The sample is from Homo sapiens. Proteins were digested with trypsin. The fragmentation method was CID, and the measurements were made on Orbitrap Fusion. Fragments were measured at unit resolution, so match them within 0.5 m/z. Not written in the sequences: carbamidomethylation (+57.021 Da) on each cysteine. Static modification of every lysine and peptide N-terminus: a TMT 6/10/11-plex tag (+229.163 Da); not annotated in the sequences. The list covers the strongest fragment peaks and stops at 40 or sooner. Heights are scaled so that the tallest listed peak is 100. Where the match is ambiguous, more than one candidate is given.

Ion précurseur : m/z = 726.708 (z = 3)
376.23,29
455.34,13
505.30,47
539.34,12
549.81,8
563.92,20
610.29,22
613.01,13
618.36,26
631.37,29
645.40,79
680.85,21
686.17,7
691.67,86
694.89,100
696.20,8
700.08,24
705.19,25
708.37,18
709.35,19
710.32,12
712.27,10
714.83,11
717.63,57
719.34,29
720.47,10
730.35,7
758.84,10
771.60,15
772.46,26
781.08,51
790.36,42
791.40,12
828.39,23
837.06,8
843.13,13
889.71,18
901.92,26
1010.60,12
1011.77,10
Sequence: RAYCEGCYVATLEK
Confidence: almost certain
Other possibilities: none in contention
Mods: only the fixed ones | Molecular formula: C89[13C]8H154N22[15N]2O28S2 | Matched intensity: 56% | Observed mass: 2177.102 Da
Annotated peaks: {"694.89": "b(9)++", "645.40": "b(8)++", "781.08": "b(11)++", "505.30": "y(2)", "790.36": "y(5)", "376.23": "y(1)", "719.34": "y(4)", "618.36": "y(3)", "901.92": "b(13)++", "772.46": "y(5)-H2O or b(11)-NH3++", "700.08": "y(10)++", "828.39": "b(12)-H2O++", "563.92": "b(7)++", "455.34": "b(5)++", "791.40": "y(5) M+1", "720.47": "y(4) M+1", "730.35": "b(10)++"}